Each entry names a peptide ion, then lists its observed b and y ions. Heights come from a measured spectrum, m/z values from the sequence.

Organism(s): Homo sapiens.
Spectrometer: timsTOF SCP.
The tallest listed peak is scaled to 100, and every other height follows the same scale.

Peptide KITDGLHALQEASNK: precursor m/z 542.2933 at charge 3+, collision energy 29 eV
#1 242.186=25 b2
#2 348.188=16 y3
#3 418.735=93 b8(2+)
#4 419.225=100 y4
#5 430.727=52 y8(2+)
#6 458.261=19 b4
#7 499.257=61 y9(2+)
#8 548.267=35 y5
#9 603.828=46 b11(2+)
#10 628.366=44 b6
#11 639.346=44 b12(2+)
#12 676.326=38 y6
#13 692.347=50 y13(2+)
#14 748.889=48 y14(2+)
#15 765.425=31 b7
#16 789.410=55 y7
#17 836.462=22 b8
#18 860.447=28 y8

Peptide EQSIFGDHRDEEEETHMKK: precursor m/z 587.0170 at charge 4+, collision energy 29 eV
#1 258.108=50 b2
#2 272.157=49 y4(2+)
#3 275.208=29 y2
#4 322.681=70 y5(2+)
#5 345.140=37 b3
#6 387.202=50 y6(2+)
#7 406.248=74 y3
#8 451.724=44 y7(2+)
#9 458.225=29 b4
#10 543.307=36 y4
#11 580.766=4 y9(2+)
#12 605.293=14 b5
#13 638.280=46 y10(2+)
#14 644.355=28 y5
#15 657.789=6 b11(2+)
#16 662.314=27 b6
#17 722.310=31 b12(2+)
#18 773.397=26 y6
#19 784.860=100 y12(2+)
#20 842.373=35 y13(2+)
#21 870.884=89 y14(2+)
#22 902.440=35 y7
#23 944.418=94 y15(2+)
#24 1031.483=28 y8

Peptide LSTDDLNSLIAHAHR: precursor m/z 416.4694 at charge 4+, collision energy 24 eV
#1 260.641=64 y4(2+)
#2 312.178=76 y2
#3 383.215=64 y3
#4 417.198=36 b4
#5 452.759=82 y8(2+)
#6 509.781=73 y9(2+)
#7 520.274=32 y4
#8 532.225=47 b5
#9 591.311=45 y5
#10 623.836=100 y11(2+)
#11 704.395=81 y6
#12 817.479=56 y7

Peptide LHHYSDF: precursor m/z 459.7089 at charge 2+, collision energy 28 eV
#1 251.150=19 b2
#2 281.113=42 y2
#3 368.145=41 y3
#4 388.209=100 b3
#5 551.273=34 b4
#6 638.305=23 b5
#7 668.267=47 y5
#8 753.331=54 b6
#9 805.326=33 y6

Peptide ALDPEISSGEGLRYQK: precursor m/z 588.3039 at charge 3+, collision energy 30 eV
#1 275.171=57 y2
#2 300.155=25 b3
#3 438.235=25 y3
#4 475.756=80 y8(2+)
#5 519.272=90 y9(2+)
#6 562.788=66 y10(2+)
#7 594.336=36 y4
#8 619.330=81 y11(2+)
#9 639.335=53 b6
#10 683.852=14 y12(2+)
#11 707.420=50 y5
#12 732.378=100 y13(2+)
#13 764.441=32 y6
#14 789.892=67 y14(2+)
#15 846.434=55 y15(2+)
#16 870.420=13 b9
#17 893.484=12 y7
#18 950.505=68 y8
#19 1037.537=58 y9
#20 1124.569=39 y10

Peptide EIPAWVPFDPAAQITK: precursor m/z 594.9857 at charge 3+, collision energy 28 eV
#1 364.719=99 y7(2+)
#2 544.293=100 y10(2+)
#3 560.340=40 y5
#4 597.303=61 b5
#5 631.377=37 y6
#6 696.372=41 b6
#7 728.430=34 y7
#8 770.912=78 y14(2+)
#9 843.457=42 y8
#10 940.493=44 b8
#11 990.525=30 y9
#12 1087.578=53 y10
#13 1186.647=46 y11

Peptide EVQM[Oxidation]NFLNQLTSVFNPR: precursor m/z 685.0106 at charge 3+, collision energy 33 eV
#1 386.215=76 y3
#2 533.283=94 y4
#3 719.383=100 y6
#4 765.324=67 b6
#5 775.410=10 y13(2+)
#6 820.431=9 y7

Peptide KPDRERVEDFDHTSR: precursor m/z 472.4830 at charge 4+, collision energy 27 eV
#1 250.632=70 y4(2+)
#2 262.151=70 y2
#3 363.199=50 y3
#4 500.258=98 y4
#5 505.773=100 b8(2+)
#6 563.286=84 b9(2+)
#7 615.284=39 y5
#8 626.326=58 b5
#9 694.334=97 b11(2+)

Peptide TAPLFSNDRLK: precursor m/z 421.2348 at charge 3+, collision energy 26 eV
#1 416.298=49 y3
#2 531.325=88 y4
#3 545.306=84 y9(2+)
#4 645.368=83 y5
#5 732.400=100 y6
#6 879.468=55 y7

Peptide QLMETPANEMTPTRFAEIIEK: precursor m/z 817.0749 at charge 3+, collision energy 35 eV
#1 242.150=27 b2
#2 276.155=38 y2
#3 373.190=46 b3
#4 389.239=16 y3
#5 502.233=37 b4
#6 502.324=15 y4
#7 602.340=30 y10(2+)
#8 603.281=34 b5
#9 652.864=63 y11(2+)
#10 718.384=33 y12(2+)
#11 875.446=28 y15(2+)
#12 923.972=100 y16(2+)
#13 974.496=29 y17(2+)
#14 1039.017=7 y18(2+)
#15 1104.537=29 y19(2+)
#16 1161.079=22 y20(2+)

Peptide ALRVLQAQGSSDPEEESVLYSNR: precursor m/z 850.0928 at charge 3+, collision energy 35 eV
#1 289.162=19 y2
#2 341.224=19 b6(2+)
#3 341.230=22 b3
#4 376.194=100 y3
#5 376.742=20 b7(2+)
#6 419.725=23 y7(2+)
#7 440.298=16 b4
#8 440.772=22 b8(2+)
#9 469.283=30 b9(2+)
#10 512.799=31 b10(2+)
#11 539.257=37 y4
#12 548.767=19 y9(2+)
#13 553.382=39 b5
#14 613.828=33 b12(2+)
#15 652.341=75 y5
#16 661.815=67 y11(2+)
#17 662.354=23 b13(2+)
#18 681.441=29 b6
#19 719.328=22 y12(2+)
#20 726.876=16 b14(2+)
#21 751.410=32 y6
#22 752.478=19 b7
#23 762.844=37 y13(2+)
#24 791.397=23 b15(2+)
#25 806.360=22 y14(2+)
#26 834.871=29 y15(2+)
#27 838.442=21 y7
#28 855.918=28 b16(2+)
#29 880.536=31 b8
#30 898.900=20 y16(2+)
#31 899.434=19 b17(2+)
#32 934.419=24 y17(2+)
#33 937.558=11 b9
#34 948.969=16 b18(2+)
#35 967.484=21 y8
#36 1005.511=22 b19(2+)
#37 1024.590=19 b10
#38 1054.990=20 y19(2+)
#39 1087.042=16 b20(2+)
#40 1096.527=19 y9
#41 1111.622=10 b11
#42 1130.558=20 b21(2+)
#43 1225.570=8 y10
#44 1226.649=7 b12
#45 1322.622=13 y11
#46 1524.681=11 y13
#47 1668.735=19 y15

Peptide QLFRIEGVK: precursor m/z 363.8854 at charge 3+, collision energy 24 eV
#1 246.181=43 y2
#2 303.203=58 y3
#3 424.753=60 y7(2+)
#4 432.245=40 y4
#5 472.272=100 b8(2+)
#6 481.295=80 y8(2+)
#7 545.319=36 b4
#8 545.329=61 y5
#9 658.404=46 b5
#10 787.446=33 b6
#11 844.468=33 b7

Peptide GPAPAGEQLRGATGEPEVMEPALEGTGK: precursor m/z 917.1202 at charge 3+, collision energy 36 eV
#1 362.203=62 y4
#2 386.714=40 y8(2+)
#3 394.208=61 b5
#4 451.230=13 b6
#5 491.246=70 y5
#6 516.755=75 y10(2+)
#7 603.815=95 b13(2+)
#8 679.337=64 y13(2+)
#9 696.847=76 b15(2+)
#10 743.858=56 y14(2+)
#11 745.373=49 b16(2+)
#12 772.369=80 y15(2+)
#13 772.420=66 y8
#14 809.895=54 b17(2+)
#15 859.429=100 b18(2+)
#16 901.463=31 y9
#17 924.949=63 b19(2+)
#18 989.470=60 b20(2+)
#19 1032.503=32 y10
#20 1085.544=33 y21(2+)
#21 1105.575=31 b12
#22 1150.065=57 y22(2+)
#23 1206.623=26 b13
#24 1263.644=71 b14
#25 1357.667=20 y13